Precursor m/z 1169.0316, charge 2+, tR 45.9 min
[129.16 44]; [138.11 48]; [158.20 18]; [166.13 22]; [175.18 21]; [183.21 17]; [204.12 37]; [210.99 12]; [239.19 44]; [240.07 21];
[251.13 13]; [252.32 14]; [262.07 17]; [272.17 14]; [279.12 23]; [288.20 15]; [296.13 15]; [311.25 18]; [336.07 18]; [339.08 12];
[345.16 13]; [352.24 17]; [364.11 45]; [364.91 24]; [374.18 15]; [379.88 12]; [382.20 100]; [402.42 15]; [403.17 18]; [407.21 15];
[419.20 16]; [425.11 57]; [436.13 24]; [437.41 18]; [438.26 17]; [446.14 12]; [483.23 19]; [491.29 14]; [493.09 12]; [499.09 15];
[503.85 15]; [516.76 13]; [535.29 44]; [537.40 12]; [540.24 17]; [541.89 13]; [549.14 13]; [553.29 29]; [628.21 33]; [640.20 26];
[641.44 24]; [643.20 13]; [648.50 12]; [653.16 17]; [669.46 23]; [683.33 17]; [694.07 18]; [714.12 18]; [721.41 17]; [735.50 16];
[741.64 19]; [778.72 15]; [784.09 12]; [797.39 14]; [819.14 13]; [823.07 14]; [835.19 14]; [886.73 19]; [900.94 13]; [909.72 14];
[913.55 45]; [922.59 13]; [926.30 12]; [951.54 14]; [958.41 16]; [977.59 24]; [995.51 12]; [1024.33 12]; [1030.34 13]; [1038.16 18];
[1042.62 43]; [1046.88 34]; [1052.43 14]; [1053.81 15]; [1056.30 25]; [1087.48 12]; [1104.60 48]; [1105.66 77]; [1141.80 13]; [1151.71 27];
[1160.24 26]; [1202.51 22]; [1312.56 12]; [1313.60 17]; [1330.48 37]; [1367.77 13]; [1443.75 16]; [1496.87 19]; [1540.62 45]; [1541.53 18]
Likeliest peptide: MIHTGEKPLQC(+57.02)EIC(+57.02)GFTC(+57.02)R (very high, 99%)
Mods: carbamidomethylation on C11, carbamidomethylation on C14 and carbamidomethylation on C18 | Formula: C97H157N29O30S4 | Precursor mass error: -2.0 ppm | Matched intensity: 23% | Backbone bonds with an ion: 11 of 18 | Source protein: E3 ubiquitin-protein ligase ZFP91 (ZFP91, Q96JP5) | Position in protein: 392-410 | Taxon: Homo sapiens | Measured neutral mass: 2336.049 Da
Matched peaks: {"b3": 382.20, "b3-H2O": 364.11, "y7": 913.55, "y12": 1540.62, "y10": 1330.48, "y17²⁺": 1046.88, "y5": 640.20, "p-H2O²⁺": 1160.24, "y3": 436.13, "y9": 1202.51, "y1": 175.18, "b4": 483.23, "y12 13C": 1541.53, "b5": 540.24, "b7": 797.39}

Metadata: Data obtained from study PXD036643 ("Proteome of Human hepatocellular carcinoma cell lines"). The sample was taken from Homo sapiens. Recorded for this sample: run type: fraction series; strain: HCCLM3; material: cultured cells; health: hepatocellular carcinoma; medium: DMEM with 10% fetal bovine serum; extract: whole-cell lysate tryptic peptides, high-pH reversed-phase fractionated; fraction: 5. Peptides were generated by digestion with trypsin. Peptides were fragmented with HCD and the spectra were recorded on Q Exactive HF. Fragment m/z values are accurate only to about 0.5.